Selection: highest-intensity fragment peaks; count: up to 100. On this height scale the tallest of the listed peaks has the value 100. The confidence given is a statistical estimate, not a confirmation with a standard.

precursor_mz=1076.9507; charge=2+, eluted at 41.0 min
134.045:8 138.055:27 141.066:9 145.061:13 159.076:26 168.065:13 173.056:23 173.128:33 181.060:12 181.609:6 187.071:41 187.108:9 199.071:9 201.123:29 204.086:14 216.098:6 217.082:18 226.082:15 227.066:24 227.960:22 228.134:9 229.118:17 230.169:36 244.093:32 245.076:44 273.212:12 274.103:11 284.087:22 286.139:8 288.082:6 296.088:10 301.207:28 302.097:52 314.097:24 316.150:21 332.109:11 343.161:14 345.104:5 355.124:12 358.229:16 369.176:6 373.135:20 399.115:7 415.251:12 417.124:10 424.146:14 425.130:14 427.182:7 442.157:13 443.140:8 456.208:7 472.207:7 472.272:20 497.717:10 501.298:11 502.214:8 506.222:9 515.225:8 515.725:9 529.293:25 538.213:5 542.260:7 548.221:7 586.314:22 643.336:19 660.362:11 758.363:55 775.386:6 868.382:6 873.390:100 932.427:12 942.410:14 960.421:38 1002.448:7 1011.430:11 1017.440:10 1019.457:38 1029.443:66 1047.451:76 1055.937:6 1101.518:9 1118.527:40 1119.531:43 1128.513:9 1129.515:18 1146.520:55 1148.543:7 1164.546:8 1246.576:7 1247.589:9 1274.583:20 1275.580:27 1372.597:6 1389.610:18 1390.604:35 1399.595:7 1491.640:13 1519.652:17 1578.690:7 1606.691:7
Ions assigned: 134.045 = y1; 230.169 = whole tag; 245.076 = y2-H2O; 273.212 = a1; 286.139 = internal LDG; 288.082 = internal GDD; 301.207 = b1; 302.097 = y3-H2O; 314.097 = internal DES-H2O; 316.150 = internal SLD; 332.109 = internal DES; 343.161 = internal VQD; 345.104 = internal GGDD; 355.124 = internal QDE-H2O; 358.229 = b2; 373.135 = internal QDE; 415.251 = b3; 417.124 = y4-H2O; 472.207 = internal VQDE; 472.272 = b4; 501.298 = a5; 529.293 = b5; 548.221 = y5; 586.314 = b6; 643.336 = b7; 758.363 = b8; 873.390 = b9; 932.427 = a10; 942.410 = b10-H2O; 960.421 = b10; 1019.457 = a11; 1029.443 = b11-H2O; 1047.451 = b11; 1118.527 = a12; 1119.531 = a12 M+1; 1128.513 = b12-H2O; 1146.520 = b12; 1274.583 = b13; 1275.580 = b13 M+1; 1389.610 = b14
Interpretation: [TMT6plex]-AGGGGGGDDSSVQDESLDGED
Match confidence: very high
Mods: a TMT 6/10/11-plex tag on the N-terminus | Error: -0.5 ppm | Protein: Zipper, isoform I (zip, A0A0B4K7Q4) | Protein's organism: Drosophila melanogaster | Termini: one end was not made by the enzyme | Order not fixed by the main ion series: E15-S16, L17-E20

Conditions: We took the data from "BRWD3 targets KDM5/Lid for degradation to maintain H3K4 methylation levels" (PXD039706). Species of origin: Drosophila melanogaster. Conditions of this sample: material: embryos; time: 18-24 h after egg laying; extract: anti-HA immunoprecipitation; mixed conditions: BRWD3-HA IP and Oregon-R control IP, 3 replicates each. Protein digestion was performed with trypsin. Mass spectrometer: Orbitrap Fusion. Fragmentation method: HCD.